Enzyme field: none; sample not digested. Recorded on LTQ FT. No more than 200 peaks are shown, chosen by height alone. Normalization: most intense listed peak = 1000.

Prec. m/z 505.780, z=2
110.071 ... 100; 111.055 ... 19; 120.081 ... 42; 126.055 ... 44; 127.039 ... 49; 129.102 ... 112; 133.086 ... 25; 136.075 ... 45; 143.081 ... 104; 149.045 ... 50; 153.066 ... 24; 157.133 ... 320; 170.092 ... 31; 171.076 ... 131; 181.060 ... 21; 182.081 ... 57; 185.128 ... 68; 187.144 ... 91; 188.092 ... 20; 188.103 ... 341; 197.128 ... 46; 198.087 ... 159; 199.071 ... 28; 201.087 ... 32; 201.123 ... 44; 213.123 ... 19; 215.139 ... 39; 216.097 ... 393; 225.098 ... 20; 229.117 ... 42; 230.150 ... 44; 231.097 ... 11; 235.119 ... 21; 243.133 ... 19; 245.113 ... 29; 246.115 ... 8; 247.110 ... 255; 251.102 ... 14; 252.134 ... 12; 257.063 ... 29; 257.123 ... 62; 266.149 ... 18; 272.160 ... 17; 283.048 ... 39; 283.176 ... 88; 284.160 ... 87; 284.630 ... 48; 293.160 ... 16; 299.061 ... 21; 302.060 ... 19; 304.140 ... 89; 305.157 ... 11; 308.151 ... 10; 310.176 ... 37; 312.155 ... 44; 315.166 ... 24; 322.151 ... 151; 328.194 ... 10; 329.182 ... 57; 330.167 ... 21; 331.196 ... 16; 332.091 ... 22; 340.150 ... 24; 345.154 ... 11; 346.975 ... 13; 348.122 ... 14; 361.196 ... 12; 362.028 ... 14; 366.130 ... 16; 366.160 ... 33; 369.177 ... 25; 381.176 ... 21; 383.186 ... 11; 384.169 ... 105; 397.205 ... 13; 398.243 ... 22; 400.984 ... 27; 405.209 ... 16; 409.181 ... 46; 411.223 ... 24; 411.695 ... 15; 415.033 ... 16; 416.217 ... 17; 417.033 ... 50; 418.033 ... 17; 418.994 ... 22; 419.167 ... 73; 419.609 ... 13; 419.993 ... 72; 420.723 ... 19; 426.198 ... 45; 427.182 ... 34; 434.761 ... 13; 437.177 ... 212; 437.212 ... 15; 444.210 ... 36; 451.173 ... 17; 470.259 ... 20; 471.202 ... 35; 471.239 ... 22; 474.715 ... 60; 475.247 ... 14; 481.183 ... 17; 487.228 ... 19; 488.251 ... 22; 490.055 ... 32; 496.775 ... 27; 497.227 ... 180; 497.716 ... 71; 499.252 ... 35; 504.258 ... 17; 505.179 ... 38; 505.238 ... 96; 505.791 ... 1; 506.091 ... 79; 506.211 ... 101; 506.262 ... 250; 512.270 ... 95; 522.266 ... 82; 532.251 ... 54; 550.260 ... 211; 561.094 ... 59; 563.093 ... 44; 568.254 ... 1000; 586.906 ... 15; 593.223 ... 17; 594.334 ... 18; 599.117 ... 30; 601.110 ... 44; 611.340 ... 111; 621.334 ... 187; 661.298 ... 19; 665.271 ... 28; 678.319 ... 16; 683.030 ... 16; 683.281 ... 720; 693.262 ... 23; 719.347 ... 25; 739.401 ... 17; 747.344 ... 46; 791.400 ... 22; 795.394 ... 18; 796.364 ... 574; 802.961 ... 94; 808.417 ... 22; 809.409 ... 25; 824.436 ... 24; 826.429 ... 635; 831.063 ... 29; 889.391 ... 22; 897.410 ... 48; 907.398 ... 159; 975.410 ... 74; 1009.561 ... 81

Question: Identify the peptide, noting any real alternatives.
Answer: AISQVTTKY (99%)

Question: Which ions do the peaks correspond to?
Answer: 182.081: y1 | 310.176: y2 | 411.223: y3 | 512.270: y4 | 611.340: y5 | 739.401: y6 | 826.429: y7 | 470.259: y8^2 | 185.128: b2 | 272.160: b3 | 361.196: y6-H2O^2 | 808.417: y7-H2O | 809.409: y7-NH3 | 405.209: y7-NH3^2 | 157.133: a2 | 496.775: precursor-H2O^2 | 136.075: imm Y
Likely interfering peptide: NTIDPSHPM (2+, m/z 506.23): 216.097: b2 | 247.110: y2 | 329.182: b3 | 384.169: y3 | 444.210: b4 | 471.202: y4 | 568.254: y5 | 683.281: y6 | 796.364: y7 | 897.410: y8